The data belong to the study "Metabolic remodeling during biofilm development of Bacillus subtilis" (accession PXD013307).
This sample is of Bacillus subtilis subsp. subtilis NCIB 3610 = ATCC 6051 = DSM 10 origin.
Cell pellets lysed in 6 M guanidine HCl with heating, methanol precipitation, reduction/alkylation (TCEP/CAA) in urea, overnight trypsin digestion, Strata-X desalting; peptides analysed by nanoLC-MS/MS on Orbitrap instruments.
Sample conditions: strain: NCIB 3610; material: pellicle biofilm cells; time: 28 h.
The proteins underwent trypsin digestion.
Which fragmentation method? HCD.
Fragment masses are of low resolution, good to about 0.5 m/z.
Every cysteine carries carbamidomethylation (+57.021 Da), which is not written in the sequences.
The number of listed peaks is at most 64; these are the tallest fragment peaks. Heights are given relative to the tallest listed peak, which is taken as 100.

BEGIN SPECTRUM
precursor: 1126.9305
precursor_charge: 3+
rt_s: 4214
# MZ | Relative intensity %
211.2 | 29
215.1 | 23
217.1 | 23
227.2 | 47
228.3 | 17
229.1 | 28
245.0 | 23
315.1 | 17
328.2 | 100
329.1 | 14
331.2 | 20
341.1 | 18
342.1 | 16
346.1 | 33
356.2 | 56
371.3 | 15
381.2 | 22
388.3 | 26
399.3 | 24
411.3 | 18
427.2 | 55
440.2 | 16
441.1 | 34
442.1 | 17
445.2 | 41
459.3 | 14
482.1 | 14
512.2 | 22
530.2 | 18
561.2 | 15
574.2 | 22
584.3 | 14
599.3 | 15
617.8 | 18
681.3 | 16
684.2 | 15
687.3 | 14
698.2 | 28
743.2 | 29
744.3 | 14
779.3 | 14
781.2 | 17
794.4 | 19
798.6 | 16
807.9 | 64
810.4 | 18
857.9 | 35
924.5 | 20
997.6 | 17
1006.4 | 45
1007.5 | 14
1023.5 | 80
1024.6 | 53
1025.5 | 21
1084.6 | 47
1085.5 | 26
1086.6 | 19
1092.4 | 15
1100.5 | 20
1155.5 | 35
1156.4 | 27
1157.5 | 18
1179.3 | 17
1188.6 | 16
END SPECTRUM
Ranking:
1) LLVNEQLNVPLIGFSGAPFTLASYM[Oxidation]IEGGPSK (confidence 90%)
Formula: C155H244N36O46S; Calculated monoisotopic mass: 3377.7581 Da; Matched intensity: 33%; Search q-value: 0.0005; Source protein: Uroporphyrinogen decarboxylase (hemE, P32395); Residues: 131-162; Protein's organism: Bacillus subtilis; Residues whose order the peaks leave open: V3-N4, E5-L7, P10-L21, Y24-M25, P30-K32
Identified fragments: y3 at 331.2; y4 at 388.3; y5 at 445.2; y6 at 574.2; y7 at 687.3; y9 at 997.6; y10 at 1084.6; y11 at 1155.5; b2 at 227.2; b4 at 440.2; b7 at 810.4; b8 at 924.5; b9 at 1023.5; y2-NH3 at 217.1; y4-NH3 at 371.3; b9 isotope at 1024.6; y10 isotope at 1085.5; y11 isotope at 1156.4